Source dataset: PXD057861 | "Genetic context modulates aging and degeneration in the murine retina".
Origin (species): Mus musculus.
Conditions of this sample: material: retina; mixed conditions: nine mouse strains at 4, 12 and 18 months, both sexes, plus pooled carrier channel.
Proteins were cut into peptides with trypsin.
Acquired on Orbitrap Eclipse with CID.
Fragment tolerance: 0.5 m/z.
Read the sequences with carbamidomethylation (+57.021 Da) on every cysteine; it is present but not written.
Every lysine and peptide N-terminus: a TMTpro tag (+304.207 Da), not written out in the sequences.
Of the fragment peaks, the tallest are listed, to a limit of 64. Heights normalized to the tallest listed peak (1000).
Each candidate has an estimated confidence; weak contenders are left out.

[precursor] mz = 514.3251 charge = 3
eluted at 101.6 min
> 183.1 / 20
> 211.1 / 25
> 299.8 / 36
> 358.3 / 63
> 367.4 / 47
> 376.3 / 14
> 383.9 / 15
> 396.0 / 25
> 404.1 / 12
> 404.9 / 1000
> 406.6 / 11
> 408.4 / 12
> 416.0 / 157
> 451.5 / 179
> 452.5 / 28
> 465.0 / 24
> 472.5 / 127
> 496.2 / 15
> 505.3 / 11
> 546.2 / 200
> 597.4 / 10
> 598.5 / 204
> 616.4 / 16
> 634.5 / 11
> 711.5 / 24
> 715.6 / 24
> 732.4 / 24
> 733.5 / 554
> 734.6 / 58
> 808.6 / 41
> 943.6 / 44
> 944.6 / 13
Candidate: IESVPLFK, 99%
Modifications: only the fixed ones
Molecular formula: C61[13C]14H123N11[15N]4O18
Calculated monoisotopic mass: 1539.9522 Da
Bond coverage: 4 of 7
Source protein: cAMP-dependent protein kinase type II-alpha regulatory subunit (Prkar2a, P12367)
Taxon: Mus musculus
Precursor neutral mass: 1539.953 Da
Peptide ends: one end was not made by the enzyme
Fragment ions: 451.5 is y1+, 598.5 is y2+, 299.8 is y2++, 711.5 is y3+, 808.6 is y4+, 404.9 is y4++, 733.5 is b4+, 367.4 is b4++, 416.0 is b5++, 943.6 is b6+, 472.5 is b6++, 546.2 is b7++, 396.0 is y4-H2O++, 358.3 is b4-H2O++, 452.5 is y1+ isotope, 734.6 is b4+ isotope, 944.6 is b6+ isotope